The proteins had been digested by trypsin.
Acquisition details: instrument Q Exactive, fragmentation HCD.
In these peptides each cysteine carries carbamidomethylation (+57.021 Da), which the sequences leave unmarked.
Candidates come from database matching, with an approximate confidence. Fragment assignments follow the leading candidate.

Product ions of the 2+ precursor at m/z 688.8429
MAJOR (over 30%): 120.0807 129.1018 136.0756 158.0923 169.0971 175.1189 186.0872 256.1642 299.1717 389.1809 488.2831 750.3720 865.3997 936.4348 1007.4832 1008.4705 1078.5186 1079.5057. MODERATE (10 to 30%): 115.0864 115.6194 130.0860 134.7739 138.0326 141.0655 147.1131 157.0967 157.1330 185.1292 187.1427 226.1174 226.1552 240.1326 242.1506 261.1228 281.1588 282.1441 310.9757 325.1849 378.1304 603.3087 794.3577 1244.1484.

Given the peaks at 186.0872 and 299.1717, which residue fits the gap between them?
They sit 113.0845 apart, and that matches leucine or isoleucine (L/I) (residue mass 113.0841).

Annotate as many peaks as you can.
175.1189 is y1 +R, 488.2831 is y4 +LAE, 603.3087 is y5 +D, 750.3720 is y6 +F, 865.3997 is y7 +D, 936.4348 is y8 +A, 1007.4832 is y9 +A, 1078.5186 is y10 +A, 186.0872 is b2 +NA, 299.1717 is b3 +L, 281.1588 is b3-H2O, 282.1441 is b3-NH3, 158.0923 is a2, 157.1330 is internal AL-CO, 185.1292 is internal AL, 256.1642 is internal ALA, 378.1304 is internal DFD, 120.0807 is imm. F

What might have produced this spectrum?
#1 NALAAADFDLAER - 0.99

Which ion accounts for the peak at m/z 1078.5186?
The signal at m/z 1078.5186 corresponds to y10, namely the last 10 residues (AAADFDLAER), charge 1+.

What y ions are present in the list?
y1, y4, y5, y6, y7, y8, y9 and y10.

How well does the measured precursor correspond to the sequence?
A theoretical m/z of 688.8439 puts the error at -1.4 ppm.